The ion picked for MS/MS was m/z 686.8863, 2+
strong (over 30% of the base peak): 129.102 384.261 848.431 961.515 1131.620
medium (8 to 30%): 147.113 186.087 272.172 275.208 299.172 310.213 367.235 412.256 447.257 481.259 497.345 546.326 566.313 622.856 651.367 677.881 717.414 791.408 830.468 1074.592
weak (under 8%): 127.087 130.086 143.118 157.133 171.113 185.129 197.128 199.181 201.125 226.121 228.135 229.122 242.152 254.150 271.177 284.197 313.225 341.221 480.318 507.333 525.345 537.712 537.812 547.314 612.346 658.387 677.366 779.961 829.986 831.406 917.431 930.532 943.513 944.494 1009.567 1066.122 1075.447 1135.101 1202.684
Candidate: AGLGLLGNMVGDKK (prob. 0.99)
PTMs: none | Molecular formula: C59H105N17O18S | Calculated monoisotopic mass: 1371.7544 Da | Precursor mass error: +2.6 ppm | Share of listed intensity explained: 76% | Backbone bonds with an ion: 12 of 13 | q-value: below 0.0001 | Protein match: D-lactate dehydrogenase (Cytochrome) (Celly_2821, F0RBI8) | Protein positions: 386-399 | Taxon: Cellulophaga lytica | Order taken from the database: G11-D12
Peak assignments:
mz,ion
129.102,y1-H2O
130.086,y1-NH3
143.118,int. GL-CO
147.113,y1
171.113,int. GL
228.135,int. GLG
242.152,b3
271.177,a4
275.208,y2
284.197,int. LGL
299.172,b4
341.221,int. GLGL
384.261,a5
412.256,b5
447.257,y4
481.259,y9^2+
497.345,a6
507.333,b6-H2O
525.345,b6
546.326,y5
566.313,y11^2+
622.856,y12^2+
651.367,y13^2+
677.366,y6
677.881,p-H2O^2+
791.408,y7
831.406,y8-NH3
848.431,y8
943.513,y9-H2O
944.494,y9-NH3
961.515,y9
1074.592,y10
1131.620,y11

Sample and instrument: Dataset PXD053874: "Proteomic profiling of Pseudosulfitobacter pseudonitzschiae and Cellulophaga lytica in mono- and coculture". Species in the dataset: Cellulophaga lytica and Pseudosulfitobacter pseudonitzschiae. Experimental condition: material: cells from agar colonies; medium: RMAR agar (1.2% agar). Enzyme used for proteolysis: trypsin. Mass spectrometer: Orbitrap Exploris 480. Fragmentation method: HCD.